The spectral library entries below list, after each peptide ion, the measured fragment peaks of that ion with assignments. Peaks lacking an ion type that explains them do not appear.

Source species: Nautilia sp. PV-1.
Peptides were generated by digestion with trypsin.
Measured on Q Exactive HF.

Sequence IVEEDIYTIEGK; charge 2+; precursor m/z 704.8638
129.102,31 (y1-H2O) / 136.076,27 (imm(Y)) / 185.165,999 (a2) / 201.123,74 (VE-CO internal) / 204.134,148 (y2) / 213.159,368 (b2) / 215.139,24 (TI internal) / 229.118,98 (VE internal) / 231.097,28 (EE-CO internal) / 241.081,39 (EE-H2O internal) /
259.092,35 (EE internal) / 315.166,112 (y3-H2O) / 333.176,146 (y3) / 342.201,58 (b3) / 356.109,86 (EED-H2O internal) / 358.159,43 (VEE internal) / 374.120,69 (EED internal) / 446.261,155 (y4) / 473.190,19 (VEED internal) / 487.202,59 (EEDI internal) /
493.226,27 (DIYT internal) / 507.243,28 (YTIE internal) / 529.297,23 (y5-H2O) / 547.308,222 (y5) / 586.273,58 (b5) / 692.359,24 (y6-H2O) / 710.371,338 (y6) / 823.455,130 (y7) / 938.482,175 (y8) / 1049.511,39 (y9-H2O) /
1067.523,225 (y9) / 1178.559,101 (y10-H2O) / 1196.567,601 (y10) / 1295.634,122 (y11)
Match confidence: 99%

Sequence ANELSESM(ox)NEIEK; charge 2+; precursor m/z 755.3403
147.112,106 (y1) / 169.061,140 (b2-NH3) / 186.087,934 (b2) / 244.093,146 (NE internal) / 298.104,147 (b3-NH3) / 315.129,999 (b3) / 411.185,110 (b4-NH3) / 866.391,366 (y7) / 995.433,123 (y8) / 1018.467,501 (y9-CH4SO) /
1082.467,672 (y9) / 1195.551,207 (y10)
Match confidence: 99%

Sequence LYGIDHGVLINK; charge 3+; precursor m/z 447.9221
110.071,136 (imm(H)) / 129.102,474 (y1-H2O) / 130.086,128 (y1-NH3) / 136.075,999 (imm(Y)) / 147.113,266 (y1) / 244.129,148 (y2-NH3) / 249.159,370 (a2) / 261.155,354 (y2) / 270.181,52 (GVL internal) / 310.115,34 (DHG internal) /
374.239,34 (y3) / 390.739,144 (y7^2) / 409.182,42 (DHGV internal) / 487.324,46 (y4) / 533.305,272 (y10^2) / 614.837,59 (y11^2) / 643.411,66 (y6) / 780.467,37 (y7) / 855.430,67 (b8) / 895.496,50 (y8)
Match confidence: 99%

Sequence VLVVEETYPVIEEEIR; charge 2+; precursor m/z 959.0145
136.076,58 (imm(Y)) / 171.149,44 (VV-CO internal) / 185.165,186 (a2) / 197.128,66 (PV internal) / 199.144,46 (VV internal) / 213.160,530 (b2) / 229.118,47 (VE internal) / 288.204,64 (y2) / 312.228,374 (b3) / 328.186,69 (VVE internal) /
358.160,43 (VEE internal) / 411.296,127 (b4) / 441.269,44 (LVVE internal) / 546.285,40 (y4) / 752.419,53 (b7-H2O) / 984.535,999 (y8) / 1147.597,264 (y9) / 1248.652,299 (y10) / 1377.686,269 (y11) / 1506.728,267 (y12) /
1605.794,178 (y13)
Match confidence: 99%

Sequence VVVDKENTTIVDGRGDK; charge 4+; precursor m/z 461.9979
102.055,63 (imm(E)) / 129.102,574 (y1-H2O) / 130.086,158 (y1-NH3) / 147.113,390 (y1) / 171.149,999 (a2) / 199.144,336 (b2) / 244.128,58 (y2-H2O) / 266.644,160 (y5^2) / 301.149,67 (y3-H2O) / 373.692,180 (y7^2) /
386.178,126 (DGRG internal) / 532.283,329 (y5) / 549.613,73 (y15^3) / 647.311,525 (y6) / 716.868,66 (y13^2) / 746.378,647 (y7) / 774.385,129 (y14^2) / 859.464,236 (y8)
Match confidence: 99%